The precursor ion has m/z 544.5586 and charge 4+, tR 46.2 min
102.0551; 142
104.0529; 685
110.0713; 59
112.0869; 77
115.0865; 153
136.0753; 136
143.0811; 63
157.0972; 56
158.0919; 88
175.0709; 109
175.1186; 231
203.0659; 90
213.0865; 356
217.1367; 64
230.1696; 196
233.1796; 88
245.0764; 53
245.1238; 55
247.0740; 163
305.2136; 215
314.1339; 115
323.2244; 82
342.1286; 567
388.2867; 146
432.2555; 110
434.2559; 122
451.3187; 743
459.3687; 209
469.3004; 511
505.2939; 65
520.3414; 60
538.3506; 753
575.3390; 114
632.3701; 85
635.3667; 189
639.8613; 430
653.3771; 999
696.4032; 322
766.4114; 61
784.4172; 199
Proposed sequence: (tmtpro)-EAK(tmtpro)PDELMDSK(tmtpro) (likely); (tmtpro)-EAK(tmtpro)PEDLMDSK(tmtpro) (unlikely)
Different peptides fit this precursor.
Annotated peaks (best match):
102.0551; 142 (imm(E))
104.0529; 685 (imm(M))
110.0713; 59 (unassigned)
112.0869; 77 (unassigned)
115.0865; 153 (unassigned)
136.0753; 136 (unassigned)
143.0811; 63 (unassigned)
157.0972; 56 (unassigned)
158.0919; 88 (unassigned)
175.0709; 109 (internal DS-CO)
175.1186; 231 (unassigned)
203.0659; 90 (internal DS)
213.0865; 356 (internal PD)
217.1367; 64 (unassigned)
230.1696; 196 (unassigned)
233.1796; 88 (unassigned)
245.0764; 53 (internal DE)
245.1238; 55 (unassigned)
247.0740; 163 (internal MD)
305.2136; 215 (tag ion)
314.1339; 115 (unassigned)
323.2244; 82 (unassigned)
342.1286; 567 (internal PDE)
388.2867; 146 (unassigned)
432.2555; 110 (unassigned)
434.2559; 122 (b1)
451.3187; 743 (y1)
459.3687; 209 (unassigned)
469.3004; 511 (b3²⁺)
505.2939; 65 (b2)
520.3414; 60 (y2-H2O)
538.3506; 753 (y2)
575.3390; 114 (b5²⁺)
632.3701; 85 (unassigned)
635.3667; 189 (y3-H2O)
639.8613; 430 (b6²⁺)
653.3771; 999 (y3)
696.4032; 322 (b7²⁺)
766.4114; 61 (y4-H2O)
784.4172; 199 (y4)

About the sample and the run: Source species: Homo sapiens. Experimental condition: run type: fraction series; extract: whole proteome (no phospho-enrichment); tmt channels: vehicle (DMSO) or ALK inhibitor (AL1), monoculture or coculture with fibroblasts, 4 replicates each; fraction: 11. The peptides come from proteins digested with trypsin. The mass spectrometer used was Q Exactive, with HCD as the fragmentation method.